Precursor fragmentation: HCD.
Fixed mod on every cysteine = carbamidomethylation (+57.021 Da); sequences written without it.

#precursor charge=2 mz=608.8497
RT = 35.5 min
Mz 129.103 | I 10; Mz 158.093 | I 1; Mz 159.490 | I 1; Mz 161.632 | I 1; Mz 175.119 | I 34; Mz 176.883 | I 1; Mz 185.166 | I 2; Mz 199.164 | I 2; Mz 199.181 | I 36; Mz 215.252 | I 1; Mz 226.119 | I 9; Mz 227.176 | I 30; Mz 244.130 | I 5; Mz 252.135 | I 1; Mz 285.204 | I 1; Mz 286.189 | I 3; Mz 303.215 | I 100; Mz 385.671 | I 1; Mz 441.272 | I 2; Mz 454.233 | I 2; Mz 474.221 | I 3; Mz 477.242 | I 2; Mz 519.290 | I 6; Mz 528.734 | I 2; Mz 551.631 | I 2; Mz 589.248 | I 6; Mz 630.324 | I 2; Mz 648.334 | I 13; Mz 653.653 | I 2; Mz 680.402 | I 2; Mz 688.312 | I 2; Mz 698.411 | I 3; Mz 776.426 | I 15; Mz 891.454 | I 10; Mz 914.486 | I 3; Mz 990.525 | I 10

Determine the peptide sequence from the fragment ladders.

The 2+ precursor at m/z 608.8497 corresponds to a neutral mass of 1215.685 Da.

Stepping through the y ions from the C-terminus, beginning from water plus a proton (19.018):
y1 175.119: +156.101 = R
y2 303.215: +128.096 = K
y4 519.290: +216.075 = possibly D + T, or E + S (order not shown)
y5 648.334: +129.044 = E
y6 776.426: +128.092 = K
y7 891.454: +115.028 = D
y8 990.525: +99.071 = V
Gap between the last y ion and the whole peptide (MH+): 226.17 = possibly L/I + L/I

b series, N-terminal residue first, counted from a proton (1.007):
b2 227.176: +226.169 = possibly L/I + L/I
b4 441.272: +214.096 = possibly D + V (order not shown)
b6 698.411: +257.139 = possibly E + K, or R + T (order not shown)
b8 914.486: +216.075 = possibly D + T, or E + S (order not shown)
Last b ion to MH+ minus water: 284.20 = possibly K + R (order not shown)

Together the steps give (226.169 Da)VDKE(216.075 Da)KR, with each open stretch written as its mass.

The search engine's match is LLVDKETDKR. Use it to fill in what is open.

LL accounts for the 226.169 gap (calc. 226.168).
TD accounts for the 216.075 gap (calc. 216.075).
Calculated mass 1215.682 Da; observed 1215.685 Da.

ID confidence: confident
Fragment ions: 175.119 y1+, 303.215 y2+, 519.290 y4+, 648.334 y5+, 776.426 y6+, 891.454 y7+, 990.525 y8+, 227.176 b2+, 441.272 b4+, 698.411 b6+, 914.486 b8+, 158.093 y1-NH3+, 285.204 y2-H2O+, 286.189 y2-NH3+, 630.324 y5-H2O+, 680.402 b6-H2O+, 199.181 a2+, 244.130 int DK, 474.221 int DKET